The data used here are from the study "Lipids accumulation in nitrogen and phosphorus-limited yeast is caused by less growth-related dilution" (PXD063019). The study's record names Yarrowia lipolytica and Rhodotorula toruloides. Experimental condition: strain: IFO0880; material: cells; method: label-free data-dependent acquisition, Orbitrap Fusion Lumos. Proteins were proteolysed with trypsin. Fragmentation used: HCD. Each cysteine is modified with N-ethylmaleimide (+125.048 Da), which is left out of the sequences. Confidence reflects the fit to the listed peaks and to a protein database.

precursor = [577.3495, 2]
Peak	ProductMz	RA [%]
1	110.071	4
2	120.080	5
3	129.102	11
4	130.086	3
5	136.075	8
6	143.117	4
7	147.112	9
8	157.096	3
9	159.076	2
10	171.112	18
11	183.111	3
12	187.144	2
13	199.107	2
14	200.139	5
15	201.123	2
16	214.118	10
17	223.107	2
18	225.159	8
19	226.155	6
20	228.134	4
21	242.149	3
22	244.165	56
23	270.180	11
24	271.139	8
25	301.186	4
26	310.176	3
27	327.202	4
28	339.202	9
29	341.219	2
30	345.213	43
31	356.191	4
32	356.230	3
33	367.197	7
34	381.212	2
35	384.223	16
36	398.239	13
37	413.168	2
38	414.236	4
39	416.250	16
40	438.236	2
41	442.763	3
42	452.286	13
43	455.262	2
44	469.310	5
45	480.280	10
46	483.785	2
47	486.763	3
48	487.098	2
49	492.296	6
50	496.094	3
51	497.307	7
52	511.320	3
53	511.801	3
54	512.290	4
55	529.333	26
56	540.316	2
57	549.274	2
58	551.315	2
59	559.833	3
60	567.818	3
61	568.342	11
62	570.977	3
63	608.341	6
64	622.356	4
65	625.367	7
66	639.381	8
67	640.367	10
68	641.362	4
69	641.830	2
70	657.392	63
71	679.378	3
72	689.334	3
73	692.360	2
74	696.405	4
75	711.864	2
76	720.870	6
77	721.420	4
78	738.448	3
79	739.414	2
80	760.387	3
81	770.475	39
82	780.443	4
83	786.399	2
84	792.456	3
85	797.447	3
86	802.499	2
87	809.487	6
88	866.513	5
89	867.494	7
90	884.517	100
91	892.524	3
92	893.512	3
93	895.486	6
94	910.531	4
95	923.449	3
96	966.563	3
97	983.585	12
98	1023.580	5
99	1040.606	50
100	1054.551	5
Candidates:
1) LGVNLQIATPK	very high, 99%
PTMs: none | Theoretical neutral mass: 1152.6867 Da | Error: -1.9 ppm | Share of listed intensity explained: 82% | Cleavages seen: 10 of 10 | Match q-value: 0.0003 | Neutral mass: 1152.684 Da
Labelled peaks: y8 = 884.517 | y6 = 657.392 | y2 = 244.165 | y10 = 1040.606 | y3 = 345.213 | y7 = 770.475 | y5 = 529.333 | b2 = 171.112 | y4 = 416.250 | b4 = 384.223 | y4-H2O = 398.239 | y9 = 983.585 | y1-H2O = 129.102 | precursor-H2O²⁺ = 568.342 | b3 = 270.180 | b5-NH3 = 480.280 | VN internal = 214.118 | y6-NH3 = 640.367 | y1 = 147.112 | GVN internal = 271.139 | y6-H2O = 639.381 | b5 = 497.307 | y8-NH3 = 867.494 | b4-NH3 = 367.197 | b6 = 625.367 | y9²⁺ = 492.296 | b6-NH3 = 608.341 | y2-H2O = 226.155 | b8 = 809.487 | y8-H2O = 866.513 | a5 = 469.310 | y10-NH3 = 1023.580 | NL-CO internal = 200.139 | NLQ internal = 356.191 | b7-NH3 = 721.420 | NL internal = 228.134 | b9 = 910.531 | y3-H2O = 327.202 | QIAT internal = 414.236 | y10-NH3²⁺ = 512.290 | a2 = 143.117 | a4 = 356.230 | b9-H2O = 892.524 | GV internal = 157.096 | b8-NH3 = 792.456 | LQ internal = 242.149 | b7 = 738.448 | y1-NH3 = 130.086 | y5-H2O = 511.320 | y9-NH3 = 966.563 | b9-NH3 = 893.512 | y8²⁺ = 442.763 | y10-H2O²⁺ = 511.801 | TP internal = 199.107 | VNLQ internal = 455.262 | y9-NH3²⁺ = 483.785